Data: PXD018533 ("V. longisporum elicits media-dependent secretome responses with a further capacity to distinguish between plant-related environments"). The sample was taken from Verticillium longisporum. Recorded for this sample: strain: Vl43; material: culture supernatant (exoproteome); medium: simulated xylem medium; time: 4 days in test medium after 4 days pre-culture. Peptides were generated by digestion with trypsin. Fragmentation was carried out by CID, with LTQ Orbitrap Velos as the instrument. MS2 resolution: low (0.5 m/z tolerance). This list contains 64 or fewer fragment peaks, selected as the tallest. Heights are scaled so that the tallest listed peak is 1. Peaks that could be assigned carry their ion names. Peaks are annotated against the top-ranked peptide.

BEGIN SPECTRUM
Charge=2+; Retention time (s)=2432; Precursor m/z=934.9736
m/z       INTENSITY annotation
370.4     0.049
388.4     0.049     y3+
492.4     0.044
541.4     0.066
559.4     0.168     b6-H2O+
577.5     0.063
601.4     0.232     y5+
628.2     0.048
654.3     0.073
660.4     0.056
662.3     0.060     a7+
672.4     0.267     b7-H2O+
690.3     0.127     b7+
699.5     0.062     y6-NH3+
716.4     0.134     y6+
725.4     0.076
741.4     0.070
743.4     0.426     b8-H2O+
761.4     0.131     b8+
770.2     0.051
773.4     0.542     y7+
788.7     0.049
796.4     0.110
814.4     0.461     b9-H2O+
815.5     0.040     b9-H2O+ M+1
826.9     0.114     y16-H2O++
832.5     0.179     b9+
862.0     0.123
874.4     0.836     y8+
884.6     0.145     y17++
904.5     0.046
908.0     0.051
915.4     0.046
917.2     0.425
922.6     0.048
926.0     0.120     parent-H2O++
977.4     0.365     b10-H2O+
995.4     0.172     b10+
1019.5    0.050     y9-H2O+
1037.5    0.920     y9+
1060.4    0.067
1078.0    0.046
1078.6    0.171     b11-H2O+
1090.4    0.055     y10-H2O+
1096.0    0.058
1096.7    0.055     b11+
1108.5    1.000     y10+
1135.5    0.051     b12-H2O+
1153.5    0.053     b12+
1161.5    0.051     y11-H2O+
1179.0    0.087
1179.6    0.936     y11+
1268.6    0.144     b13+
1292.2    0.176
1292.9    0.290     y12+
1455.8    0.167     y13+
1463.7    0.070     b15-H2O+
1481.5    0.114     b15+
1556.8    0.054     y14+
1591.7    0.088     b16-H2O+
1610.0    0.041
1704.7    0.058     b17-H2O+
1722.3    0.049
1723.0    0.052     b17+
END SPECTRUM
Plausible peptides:
* TPGGTYLAAYTGDNVQLK - very high, 99%
Modified residues: none
Elemental formula: C83H129N21O28
Calculated monoisotopic mass: 1867.9316 Da
Mass error: +0.6 ppm
Intensity explained: 82%
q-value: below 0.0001
Precursor neutral mass: 1867.933 Da
Order taken from the database: P2-G4, N14-V15, Q16-L17